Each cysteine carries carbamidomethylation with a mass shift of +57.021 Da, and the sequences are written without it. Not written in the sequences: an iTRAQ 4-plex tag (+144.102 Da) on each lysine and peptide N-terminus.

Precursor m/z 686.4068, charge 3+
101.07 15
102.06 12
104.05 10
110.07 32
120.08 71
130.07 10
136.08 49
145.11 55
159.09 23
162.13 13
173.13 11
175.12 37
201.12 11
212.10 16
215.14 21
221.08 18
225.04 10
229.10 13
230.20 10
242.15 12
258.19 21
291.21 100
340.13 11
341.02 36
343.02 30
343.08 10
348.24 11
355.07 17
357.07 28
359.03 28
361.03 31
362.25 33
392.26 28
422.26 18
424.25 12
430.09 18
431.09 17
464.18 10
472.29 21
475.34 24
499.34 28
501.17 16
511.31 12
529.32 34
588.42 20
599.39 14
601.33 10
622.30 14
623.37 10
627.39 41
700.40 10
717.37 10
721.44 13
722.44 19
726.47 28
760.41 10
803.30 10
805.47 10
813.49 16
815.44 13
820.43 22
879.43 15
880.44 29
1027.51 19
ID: IIQQVLQGLDYLHTK
Match probability: 99%
Precursor mass error: +3.0 ppm
Backbone bonds with an ion: 8 of 14
Protein's organism: Mus musculus
Neutral mass: 2056.199 Da
Residues the ladder does not order: I2-Q3, L6-D10, Y11-L12
Peak labels: 101.07 -> imm. Q, 110.07 -> imm. H, 136.08 -> imm. Y, 145.11 -> whole tag, 230.20 -> a1, 258.19 -> b1, 291.21 -> y1, 392.26 -> y2, 499.34 -> b3, 511.31 -> y3-H2O, 529.32 -> y3, 627.39 -> b4, 726.47 -> b5, 805.47 -> y5

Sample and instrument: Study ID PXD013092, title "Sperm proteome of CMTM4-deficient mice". The origin of the sample is Mus musculus. Sample conditions: material: sperm; itraq mix: Cmtm4 knockout and wild type. The digest was prepared with trypsin. Analysis was carried out on Q Exactive.